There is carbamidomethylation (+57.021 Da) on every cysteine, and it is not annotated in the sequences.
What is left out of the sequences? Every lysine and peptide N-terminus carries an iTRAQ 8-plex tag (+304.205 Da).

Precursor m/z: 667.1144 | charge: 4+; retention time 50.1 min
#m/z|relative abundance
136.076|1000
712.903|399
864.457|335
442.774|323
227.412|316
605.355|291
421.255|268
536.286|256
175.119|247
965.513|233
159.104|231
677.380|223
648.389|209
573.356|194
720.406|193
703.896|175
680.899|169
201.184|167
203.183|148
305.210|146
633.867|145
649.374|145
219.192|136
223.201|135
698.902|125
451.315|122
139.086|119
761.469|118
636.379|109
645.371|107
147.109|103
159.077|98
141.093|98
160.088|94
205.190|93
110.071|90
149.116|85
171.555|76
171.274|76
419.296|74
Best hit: M[+15.9949]KPLDGSALYTGSALDFVR
Assignment confidence: 0.99
Also possible: nothing close
Monoisotopic mass: 2664.4406 Da; Matched intensity: 58%; Cleavages seen: 12 of 18; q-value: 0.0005; Residues the ladder does not order: M1-K2, P3-D5, L9-Y10, G12-S13, F17-V18
Peak labels: 175.119 (y1); 421.255 (y3); 536.286 (y4); 649.374 (y5); 720.406 (y6); 864.457 (y8); 965.513 (y9); 442.774 (b2^2); 605.355 (b5^2); 633.867 (b6^2); 677.380 (b7^2); 712.903 (b8^2); 703.896 (b8-H2O^2); 159.077 (internal SA); 136.076 (immonium Y); 305.210 (tag ion)

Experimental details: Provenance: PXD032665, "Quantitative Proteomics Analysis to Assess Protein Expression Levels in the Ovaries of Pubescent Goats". Sample from Capra hircus. The sample: strain: Anhui white goat; material: ovary; itraq mix: prepubertal and pubertal ovaries. Digestion enzyme: trypsin. The data come from Q Exactive HF.